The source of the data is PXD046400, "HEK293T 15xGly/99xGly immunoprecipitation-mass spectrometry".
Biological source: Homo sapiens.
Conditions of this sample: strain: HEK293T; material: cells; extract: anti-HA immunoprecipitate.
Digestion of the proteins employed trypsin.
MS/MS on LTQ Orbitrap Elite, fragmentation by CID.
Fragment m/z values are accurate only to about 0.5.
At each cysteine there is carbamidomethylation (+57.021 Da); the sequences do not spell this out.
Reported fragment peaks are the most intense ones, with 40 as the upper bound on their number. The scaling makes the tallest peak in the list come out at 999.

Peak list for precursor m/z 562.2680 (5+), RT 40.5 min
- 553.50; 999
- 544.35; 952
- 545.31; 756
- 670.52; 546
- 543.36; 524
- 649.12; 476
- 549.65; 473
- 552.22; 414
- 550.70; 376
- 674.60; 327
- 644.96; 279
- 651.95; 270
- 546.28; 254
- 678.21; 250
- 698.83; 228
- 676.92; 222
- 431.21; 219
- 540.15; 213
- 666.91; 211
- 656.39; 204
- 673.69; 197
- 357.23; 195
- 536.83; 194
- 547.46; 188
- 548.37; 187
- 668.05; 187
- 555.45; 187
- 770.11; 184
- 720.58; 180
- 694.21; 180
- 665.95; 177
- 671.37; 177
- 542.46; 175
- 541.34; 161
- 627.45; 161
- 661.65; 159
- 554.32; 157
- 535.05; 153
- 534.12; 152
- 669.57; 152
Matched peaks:
y13++ 656.39
b5 694.21
y14++ 720.58
Peptide: EKLCYVALDFEQEMATAASSSSLEK
Assignment confidence: 0.35
Precursor neutral mass: 2806.304 Da